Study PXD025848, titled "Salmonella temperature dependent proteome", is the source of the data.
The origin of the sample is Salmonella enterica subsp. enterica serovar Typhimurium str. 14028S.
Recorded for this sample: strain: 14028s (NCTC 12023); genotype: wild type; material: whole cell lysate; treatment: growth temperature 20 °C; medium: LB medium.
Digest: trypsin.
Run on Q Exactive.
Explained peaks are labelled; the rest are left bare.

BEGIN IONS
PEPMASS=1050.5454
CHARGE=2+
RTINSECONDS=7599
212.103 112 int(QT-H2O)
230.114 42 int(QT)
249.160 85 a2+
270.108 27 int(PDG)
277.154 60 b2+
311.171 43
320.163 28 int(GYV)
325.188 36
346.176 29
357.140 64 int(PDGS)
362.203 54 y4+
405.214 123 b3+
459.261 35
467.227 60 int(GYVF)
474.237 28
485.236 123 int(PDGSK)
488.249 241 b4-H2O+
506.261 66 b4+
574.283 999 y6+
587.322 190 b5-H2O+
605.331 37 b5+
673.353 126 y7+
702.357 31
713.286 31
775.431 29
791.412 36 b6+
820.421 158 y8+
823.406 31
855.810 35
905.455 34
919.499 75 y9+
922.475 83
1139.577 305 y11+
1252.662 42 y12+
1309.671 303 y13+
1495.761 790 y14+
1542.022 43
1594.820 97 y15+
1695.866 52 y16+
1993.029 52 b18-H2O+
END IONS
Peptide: YIQTVWGLGYVFVPDGSKA [very strong]
Elemental formula: C101H146N22O27 | Share of listed intensity explained: 90% | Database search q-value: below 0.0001 | Neutral mass: 2099.076 Da | Residues whose order the peaks leave open: Y1-I2, G9-Y10, P14-D15, G16-A19